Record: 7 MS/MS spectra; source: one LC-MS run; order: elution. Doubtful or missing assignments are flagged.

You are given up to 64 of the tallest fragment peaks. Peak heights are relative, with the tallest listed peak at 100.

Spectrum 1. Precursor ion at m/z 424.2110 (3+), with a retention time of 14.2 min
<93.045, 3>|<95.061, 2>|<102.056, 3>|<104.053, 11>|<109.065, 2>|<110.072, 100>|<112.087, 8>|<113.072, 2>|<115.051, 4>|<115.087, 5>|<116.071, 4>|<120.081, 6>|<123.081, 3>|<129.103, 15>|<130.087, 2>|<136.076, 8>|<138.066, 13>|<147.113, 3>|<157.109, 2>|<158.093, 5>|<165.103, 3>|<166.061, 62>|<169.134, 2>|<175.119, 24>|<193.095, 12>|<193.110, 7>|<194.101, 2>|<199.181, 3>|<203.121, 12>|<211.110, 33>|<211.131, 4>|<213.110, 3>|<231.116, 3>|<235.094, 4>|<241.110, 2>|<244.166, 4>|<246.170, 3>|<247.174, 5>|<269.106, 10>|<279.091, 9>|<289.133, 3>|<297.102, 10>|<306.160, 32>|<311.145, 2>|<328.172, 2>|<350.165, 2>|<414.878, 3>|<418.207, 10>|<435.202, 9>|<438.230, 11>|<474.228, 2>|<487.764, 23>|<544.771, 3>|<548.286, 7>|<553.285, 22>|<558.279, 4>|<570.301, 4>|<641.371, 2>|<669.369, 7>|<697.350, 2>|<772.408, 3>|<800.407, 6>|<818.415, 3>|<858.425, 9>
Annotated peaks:
* 175.119 = y1 +R
* 306.160 = y2 +M
* 435.202 = y3 +E
* 548.286 = y4 +I
* 438.230 = y7^2 +GNR
* 487.764 = y8^2 +V
* 553.285 = y9^2 +M
* 166.061 = b1 +[Formyl]-H
* 297.102 = b2 +M
* 157.109 = y1-18
* 158.093 = y1-17
* 289.133 = y2-17
* 858.425 = y7-17
* 544.771 = y9-17^2
* 279.091 = b2-18
* 474.228 = b8-18^2
* 138.066 = a1
* 269.106 = a2
* 418.207 = prec-18^3
* 203.121 = int. MV-28
* 231.116 = int. MV
* 328.172 = int. GNR
* 102.056 = imm E
* 104.053 = imm M
* 110.072 = imm H
* 112.087 = imm R-17
Proposed sequence: [Formyl]-HMVGNRIEMR
Confidence: good, 90%
Molecular formula: C51H87N19O15S2 | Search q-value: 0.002 | Organism: Nitrospira moscoviensis

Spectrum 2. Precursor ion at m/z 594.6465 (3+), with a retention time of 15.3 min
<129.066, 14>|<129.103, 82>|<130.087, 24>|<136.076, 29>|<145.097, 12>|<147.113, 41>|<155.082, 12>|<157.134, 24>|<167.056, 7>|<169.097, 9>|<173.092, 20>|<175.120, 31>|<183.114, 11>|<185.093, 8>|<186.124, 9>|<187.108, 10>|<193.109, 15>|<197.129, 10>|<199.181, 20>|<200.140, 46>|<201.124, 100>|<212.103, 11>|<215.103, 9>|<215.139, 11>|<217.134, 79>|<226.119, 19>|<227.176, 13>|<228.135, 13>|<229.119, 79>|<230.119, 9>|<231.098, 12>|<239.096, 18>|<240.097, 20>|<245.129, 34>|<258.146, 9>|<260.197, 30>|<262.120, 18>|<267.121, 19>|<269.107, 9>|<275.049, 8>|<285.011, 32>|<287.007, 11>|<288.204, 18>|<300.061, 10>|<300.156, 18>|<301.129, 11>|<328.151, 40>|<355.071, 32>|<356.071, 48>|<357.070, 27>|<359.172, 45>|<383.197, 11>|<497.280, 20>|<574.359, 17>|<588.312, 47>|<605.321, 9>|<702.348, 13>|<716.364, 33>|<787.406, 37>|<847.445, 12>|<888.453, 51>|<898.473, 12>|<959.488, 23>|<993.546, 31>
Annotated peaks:
* 147.113 = y1 +K
* 260.197 = y2 +I
* 574.359 = y5 +GKE
* 993.546 = y9
* 497.280 = y9^2
* 605.321 = y11^2 +TD
* 245.129 = b2 +PF
* 359.172 = b3 +N
* 129.103 = y1-18
* 130.087 = y1-17
* 217.134 = a2
Proposed sequence: PFNITTDPNAHGKEIK
Confidence: good, 90%
Molecular formula: C79H124N22O25 | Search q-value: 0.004 | Peptide ends: one end was not made by the enzyme

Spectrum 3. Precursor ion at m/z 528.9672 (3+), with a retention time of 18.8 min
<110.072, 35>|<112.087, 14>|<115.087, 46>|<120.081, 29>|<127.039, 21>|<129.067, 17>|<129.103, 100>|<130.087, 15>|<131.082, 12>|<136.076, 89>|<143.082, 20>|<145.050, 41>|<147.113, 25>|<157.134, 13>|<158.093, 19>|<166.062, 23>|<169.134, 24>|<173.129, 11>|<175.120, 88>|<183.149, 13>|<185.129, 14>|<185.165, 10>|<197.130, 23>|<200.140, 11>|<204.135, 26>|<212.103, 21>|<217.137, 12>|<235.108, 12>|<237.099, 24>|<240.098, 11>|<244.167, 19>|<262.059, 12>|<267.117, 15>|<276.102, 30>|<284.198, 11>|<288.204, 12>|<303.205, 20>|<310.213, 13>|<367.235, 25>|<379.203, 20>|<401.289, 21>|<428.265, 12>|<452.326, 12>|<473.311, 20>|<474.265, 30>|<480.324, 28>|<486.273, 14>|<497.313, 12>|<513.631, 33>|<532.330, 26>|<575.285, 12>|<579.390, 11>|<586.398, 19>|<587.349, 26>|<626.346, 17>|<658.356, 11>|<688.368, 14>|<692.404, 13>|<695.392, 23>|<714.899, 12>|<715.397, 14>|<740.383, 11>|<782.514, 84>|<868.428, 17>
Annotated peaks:
* 175.120 = y1 +R
* 288.204 = y2 +L
* 474.265 = y4 +GT[Formyl]
* 587.349 = y5 +I
* 658.356 = y11^2
* 714.899 = y12^2 +L
* 486.273 = b4
* 379.203 = b6^2 +RD
* 158.093 = y1-17
* 868.428 = b7-17
* 112.087 = imm R-17
* 715.397 = y12^2 isotope
Proposed sequence: RLSERDQLIGT[Formyl]LR
Confidence: good, 85%
Next best: none of these - speculative, 15%
Molecular formula: C66H117N23O22 | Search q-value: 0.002 | Organism: Nitrospira moscoviensis

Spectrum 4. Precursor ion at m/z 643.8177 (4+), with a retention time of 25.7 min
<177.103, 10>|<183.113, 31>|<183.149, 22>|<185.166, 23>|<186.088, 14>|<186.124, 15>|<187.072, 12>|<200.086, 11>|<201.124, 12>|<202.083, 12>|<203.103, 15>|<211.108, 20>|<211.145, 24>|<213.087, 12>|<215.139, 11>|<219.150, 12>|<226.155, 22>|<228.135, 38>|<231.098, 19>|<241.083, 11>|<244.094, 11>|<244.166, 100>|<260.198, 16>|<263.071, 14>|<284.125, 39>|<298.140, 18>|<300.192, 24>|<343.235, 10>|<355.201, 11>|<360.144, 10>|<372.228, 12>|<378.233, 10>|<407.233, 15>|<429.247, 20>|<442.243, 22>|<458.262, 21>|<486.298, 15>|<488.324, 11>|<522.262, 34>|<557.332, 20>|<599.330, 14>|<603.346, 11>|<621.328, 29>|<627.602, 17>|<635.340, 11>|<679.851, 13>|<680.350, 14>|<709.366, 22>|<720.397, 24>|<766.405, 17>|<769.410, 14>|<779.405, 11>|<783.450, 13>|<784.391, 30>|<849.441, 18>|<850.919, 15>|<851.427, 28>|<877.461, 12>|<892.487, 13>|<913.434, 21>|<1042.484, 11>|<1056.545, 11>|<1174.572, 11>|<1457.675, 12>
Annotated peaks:
* 260.198 = y2 +IK
* 407.233 = y3 +M[Oxidation]
* 522.262 = y4 +D
* 621.328 = y5 +V
* 784.391 = y6 +Y
* 913.434 = y7 +E
* 1042.484 = y8 +E
* 442.243 = b4
* 783.450 = b7 +KNV
* 679.851 = b13^2
* 343.235 = y3-64
* 458.262 = y4-64
* 557.332 = y5-64
* 720.397 = y6-64
* 849.441 = y7-64
* 680.350 = b13^2 isotope
Proposed sequence: VRADKNVNAGFN[Deamidated]AATEEYVDM[Oxidation]IK
Confidence: tentative, 50%
Next best: VRADKNVN[Deamidated]AGFNAATEEYVDM[Oxidation]IK - speculative, 35%; none of these - speculative, 15%

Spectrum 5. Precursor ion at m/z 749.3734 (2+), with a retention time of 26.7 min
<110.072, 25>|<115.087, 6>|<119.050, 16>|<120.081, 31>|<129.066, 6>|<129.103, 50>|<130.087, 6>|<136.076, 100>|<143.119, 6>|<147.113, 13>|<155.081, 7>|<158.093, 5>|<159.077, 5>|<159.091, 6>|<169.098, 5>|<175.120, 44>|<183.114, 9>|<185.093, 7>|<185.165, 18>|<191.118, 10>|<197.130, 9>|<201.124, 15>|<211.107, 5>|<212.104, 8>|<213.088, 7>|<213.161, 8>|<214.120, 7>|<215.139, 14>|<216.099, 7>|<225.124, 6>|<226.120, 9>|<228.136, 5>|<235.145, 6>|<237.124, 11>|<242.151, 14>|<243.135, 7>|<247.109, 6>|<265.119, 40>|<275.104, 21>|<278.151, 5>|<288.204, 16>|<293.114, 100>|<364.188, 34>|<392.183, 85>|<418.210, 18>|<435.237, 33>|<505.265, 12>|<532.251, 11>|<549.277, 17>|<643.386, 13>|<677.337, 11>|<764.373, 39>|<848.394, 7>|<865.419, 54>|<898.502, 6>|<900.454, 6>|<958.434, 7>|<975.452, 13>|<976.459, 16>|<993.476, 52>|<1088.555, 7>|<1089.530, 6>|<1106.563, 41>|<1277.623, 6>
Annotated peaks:
* 175.120 = y1 +R
* 435.237 = y3 +PY
* 549.277 = y4 +N
* 677.337 = y5 +Q
* 764.373 = y6 +S
* 865.419 = y7 +T
* 993.476 = y8 +Q
* 1106.563 = y9 +L
* 293.114 = b2 +[Formyl]-TY
* 392.183 = b3 +V
* 505.265 = b4 +L
* 158.093 = y1-17
* 418.210 = y3-17
* 532.251 = y4-17
* 848.394 = y7-17
* 976.459 = y8-17
* 1088.555 = y9-18
* 1089.530 = y9-17
* 275.104 = b2-18
* 265.119 = a2
* 364.188 = a3
* 185.165 = int. VL-28
* 212.104 = int. NP
* 213.161 = int. VL
* 216.099 = int. SQ
* 242.151 = int. LQ
* 136.076 = imm Y
Proposed sequence: [Formyl]-TYVLQTSQNPYR
Confidence: good, 85%
Next best: none of these - speculative, 15%
Molecular formula: C66H100N18O22 | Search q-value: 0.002 | Organism: Nitrospira moscoviensis

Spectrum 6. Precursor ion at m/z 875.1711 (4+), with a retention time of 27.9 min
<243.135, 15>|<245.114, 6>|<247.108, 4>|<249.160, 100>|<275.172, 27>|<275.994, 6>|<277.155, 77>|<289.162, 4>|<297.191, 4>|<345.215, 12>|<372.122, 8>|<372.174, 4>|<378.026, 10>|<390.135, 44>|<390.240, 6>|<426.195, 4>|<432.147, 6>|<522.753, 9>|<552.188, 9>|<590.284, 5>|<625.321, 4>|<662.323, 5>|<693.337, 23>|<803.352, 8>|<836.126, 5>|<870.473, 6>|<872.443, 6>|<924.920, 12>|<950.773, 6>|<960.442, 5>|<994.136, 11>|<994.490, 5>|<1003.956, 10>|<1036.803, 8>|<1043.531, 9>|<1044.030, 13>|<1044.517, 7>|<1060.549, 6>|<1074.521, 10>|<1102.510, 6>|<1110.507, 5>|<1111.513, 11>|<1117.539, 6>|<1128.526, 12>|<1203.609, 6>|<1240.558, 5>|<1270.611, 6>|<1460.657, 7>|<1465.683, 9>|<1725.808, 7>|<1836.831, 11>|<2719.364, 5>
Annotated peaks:
* 275.172 = y3 +AGK
* 803.352 = y8
* 1128.526 = y11 +PVE
* 693.337 = y13^2 +TR
* 924.920 = y18^2
* 960.442 = y19^2 +A
* 1003.956 = y20^2 +S
* 950.773 = y28^3
* 1036.803 = y30^3 +EE
* 1074.521 = y31^3 +I
* 277.155 = b2 +YL
* 390.240 = b3 +I
* 1110.507 = y11-18
* 249.160 = a2
* 243.135 = int. IE
* 372.174 = int. IEE
Proposed sequence: YLIEEGGIDRTMISAGGYADTRPVESND[Dehydrated]TEAGK
Confidence: speculative, 20%
Next best: YLIEEGGIDRTMISAGGYADTRPVESNDT[Dehydrated]EAGK - speculative, 10%; none of these - fair, 70%

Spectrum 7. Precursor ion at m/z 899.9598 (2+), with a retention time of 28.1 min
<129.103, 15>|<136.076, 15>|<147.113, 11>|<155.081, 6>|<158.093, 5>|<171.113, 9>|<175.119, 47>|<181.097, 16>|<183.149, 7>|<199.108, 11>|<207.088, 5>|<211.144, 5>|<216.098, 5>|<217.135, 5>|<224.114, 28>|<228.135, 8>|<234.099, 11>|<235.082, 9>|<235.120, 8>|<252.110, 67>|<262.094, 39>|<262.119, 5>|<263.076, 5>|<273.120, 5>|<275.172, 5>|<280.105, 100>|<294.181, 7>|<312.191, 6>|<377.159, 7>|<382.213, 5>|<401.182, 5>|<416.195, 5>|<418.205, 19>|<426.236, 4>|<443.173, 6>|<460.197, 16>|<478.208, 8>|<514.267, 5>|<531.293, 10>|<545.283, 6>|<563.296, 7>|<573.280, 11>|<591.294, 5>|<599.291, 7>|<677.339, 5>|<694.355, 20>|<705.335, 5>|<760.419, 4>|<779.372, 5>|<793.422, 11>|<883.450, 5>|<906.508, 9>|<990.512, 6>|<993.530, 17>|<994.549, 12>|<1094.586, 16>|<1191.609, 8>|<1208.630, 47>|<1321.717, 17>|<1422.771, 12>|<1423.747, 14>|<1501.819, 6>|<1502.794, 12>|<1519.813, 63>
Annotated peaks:
* 175.119 = y1 +R
* 418.205 = y4 +GAD
* 531.293 = y5 +I
* 694.355 = y6 +Y
* 793.422 = y7 +V
* 906.508 = y8 +L
* 993.530 = y9 +S
* 1094.586 = y10 +T
* 1208.630 = y11 +N
* 1321.717 = y12 +I
* 1422.771 = y13 +T
* 1519.813 = y14 +P
* 760.419 = y14^2
* 280.105 = b2 +[Formyl]-NH
* 377.159 = b3 +P
* 478.208 = b4 +T
* 591.294 = b5 +I
* 705.335 = b6 +N
* 158.093 = y1-17
* 273.120 = y2-17
* 401.182 = y4-17
* 514.267 = y5-17
* 1191.609 = y11-17
* 1501.819 = y14-18
* 1502.794 = y14-17
* 262.094 = b2-18
* 263.076 = b2-17
* 460.197 = b4-18
* 573.280 = b5-18
* 252.110 = a2
* 563.296 = a5
* 677.339 = a6
* 171.113 = int. IG
* 181.097 = int. PT-18
* 199.108 = int. PT
* 216.098 = int. NT
* 228.135 = int. IN
* 235.120 = int. HP
* 294.181 = int. PTI-18
* 312.191 = int. PTI
* 426.236 = int. PTIN
* 136.076 = imm Y
Proposed sequence: [Formyl]-NHPTINTSLVYIGADR
Confidence: good, 90%
Molecular formula: C78H123N23O26 | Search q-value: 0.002 | Organism: Nitrospira moscoviensis

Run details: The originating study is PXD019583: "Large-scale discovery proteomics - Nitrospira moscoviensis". The sample is from Nitrospira moscoviensis. Deep discovery proteomics of the nitrite-oxidizing bacterium Nitrospira moscoviensis grown on nitrite in a membrane bioreactor, to confirm expression of a genome-scale metabolic model. A soluble/whole-cell protein digest was split into 8 high pH reversed-phase fractions, and a membrane protein fraction was digested with five protease schemes; each was injected in duplicate. Protease: trypsin. MS/MS acquired on Q Exactive.